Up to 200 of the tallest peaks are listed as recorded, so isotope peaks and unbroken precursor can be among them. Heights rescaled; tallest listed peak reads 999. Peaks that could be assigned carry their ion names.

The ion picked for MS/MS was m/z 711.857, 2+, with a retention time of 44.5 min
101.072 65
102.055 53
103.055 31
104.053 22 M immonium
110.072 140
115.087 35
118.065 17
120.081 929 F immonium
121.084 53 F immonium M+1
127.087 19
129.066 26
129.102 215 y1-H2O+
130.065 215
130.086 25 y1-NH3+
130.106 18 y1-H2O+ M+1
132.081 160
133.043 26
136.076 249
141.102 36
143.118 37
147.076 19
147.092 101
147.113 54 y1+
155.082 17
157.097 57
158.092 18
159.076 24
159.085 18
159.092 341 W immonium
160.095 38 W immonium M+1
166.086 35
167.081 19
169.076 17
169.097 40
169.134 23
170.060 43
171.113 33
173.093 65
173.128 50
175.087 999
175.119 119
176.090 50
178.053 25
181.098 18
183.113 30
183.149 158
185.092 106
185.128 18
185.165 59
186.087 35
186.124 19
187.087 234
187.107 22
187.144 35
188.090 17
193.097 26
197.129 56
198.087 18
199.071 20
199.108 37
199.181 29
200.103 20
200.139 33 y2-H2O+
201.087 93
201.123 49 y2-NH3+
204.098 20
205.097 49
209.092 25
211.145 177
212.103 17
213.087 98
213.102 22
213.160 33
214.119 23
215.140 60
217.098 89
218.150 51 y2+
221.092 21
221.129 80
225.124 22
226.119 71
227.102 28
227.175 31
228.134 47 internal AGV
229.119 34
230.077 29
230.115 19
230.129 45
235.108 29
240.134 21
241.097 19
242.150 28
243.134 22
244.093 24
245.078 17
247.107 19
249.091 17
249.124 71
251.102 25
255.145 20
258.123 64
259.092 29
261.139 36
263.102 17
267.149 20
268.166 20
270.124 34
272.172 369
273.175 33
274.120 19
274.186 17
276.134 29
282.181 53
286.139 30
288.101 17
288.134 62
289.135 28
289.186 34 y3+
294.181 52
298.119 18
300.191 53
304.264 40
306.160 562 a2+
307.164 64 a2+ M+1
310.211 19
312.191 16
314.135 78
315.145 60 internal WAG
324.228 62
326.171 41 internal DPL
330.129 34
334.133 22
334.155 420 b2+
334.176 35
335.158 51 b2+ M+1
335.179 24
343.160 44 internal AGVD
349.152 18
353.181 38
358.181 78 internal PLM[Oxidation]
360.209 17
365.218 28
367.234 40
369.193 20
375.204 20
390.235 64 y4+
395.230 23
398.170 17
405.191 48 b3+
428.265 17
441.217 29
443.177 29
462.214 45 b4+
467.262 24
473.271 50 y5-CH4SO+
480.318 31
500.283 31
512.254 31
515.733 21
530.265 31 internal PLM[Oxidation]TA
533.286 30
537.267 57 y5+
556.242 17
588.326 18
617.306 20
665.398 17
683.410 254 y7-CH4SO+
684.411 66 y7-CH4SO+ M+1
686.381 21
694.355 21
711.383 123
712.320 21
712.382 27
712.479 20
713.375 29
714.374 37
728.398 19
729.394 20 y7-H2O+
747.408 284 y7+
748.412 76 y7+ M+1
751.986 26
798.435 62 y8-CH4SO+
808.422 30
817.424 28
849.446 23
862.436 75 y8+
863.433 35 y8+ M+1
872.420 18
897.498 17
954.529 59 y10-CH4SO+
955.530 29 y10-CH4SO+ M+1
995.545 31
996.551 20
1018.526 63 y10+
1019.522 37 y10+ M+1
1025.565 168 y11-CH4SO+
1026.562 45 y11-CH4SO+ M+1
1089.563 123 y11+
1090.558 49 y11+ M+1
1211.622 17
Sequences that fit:
1. FWAGVDPLM[Oxidation]TAAK - near certain
Calculated monoisotopic mass: 1421.7013 Da
Precursor neutral mass: 1421.699 Da
Specificity: one end was not made by the enzyme

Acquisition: The sample is from Macrostomum lignano. enzyme=trypsin. For these measurements the instrument was Q Exactive and fragmentation was done by HCD.